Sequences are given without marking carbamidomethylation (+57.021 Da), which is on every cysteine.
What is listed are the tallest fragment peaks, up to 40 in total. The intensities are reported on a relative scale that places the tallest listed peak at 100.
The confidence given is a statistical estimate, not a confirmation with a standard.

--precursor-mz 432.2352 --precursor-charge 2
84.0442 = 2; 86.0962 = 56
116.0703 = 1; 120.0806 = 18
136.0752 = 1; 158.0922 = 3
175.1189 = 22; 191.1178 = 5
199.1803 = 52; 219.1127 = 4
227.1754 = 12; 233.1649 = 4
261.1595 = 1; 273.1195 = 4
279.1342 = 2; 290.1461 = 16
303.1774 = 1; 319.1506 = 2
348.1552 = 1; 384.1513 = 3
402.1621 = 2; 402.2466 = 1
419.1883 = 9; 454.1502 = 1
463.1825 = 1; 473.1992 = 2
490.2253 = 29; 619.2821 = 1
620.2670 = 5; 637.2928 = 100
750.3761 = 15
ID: LLFAEDR (confidence 0.99)
Calculated monoisotopic mass: 862.4549 Da | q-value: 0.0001 | Observed mass: 862.456 Da | Stretches of unproven order: none
Ions assigned:
* 84.0442 = Imm-E-H2O
* 86.0962 = Imm-L/I
* 120.0806 = Imm-F
* 158.0922 = y1-NH3
* 175.1189 = y1
* 191.1178 = internal FA-CO
* 199.1803 = a2
* 219.1127 = internal FA
* 227.1754 = b2
* 233.1649 = internal LF-CO
* 261.1595 = internal LF
* 273.1195 = y2-NH3
* 290.1461 = y2
* 319.1506 = y5(2+)
* 348.1552 = internal FAE
* 402.1621 = y3-NH3
* 419.1883 = y3
* 463.1825 = internal FAED
* 473.1992 = y4-NH3
* 490.2253 = y4
* 619.2821 = y5-H2O
* 620.2670 = y5-NH3
* 637.2928 = y5
* 750.3761 = y6

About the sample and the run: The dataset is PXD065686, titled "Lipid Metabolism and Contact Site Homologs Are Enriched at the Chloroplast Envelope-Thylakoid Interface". Species of origin: Lathyrus oleraceus. Digest: trypsin. Mass spectrometer: Orbitrap Eclipse.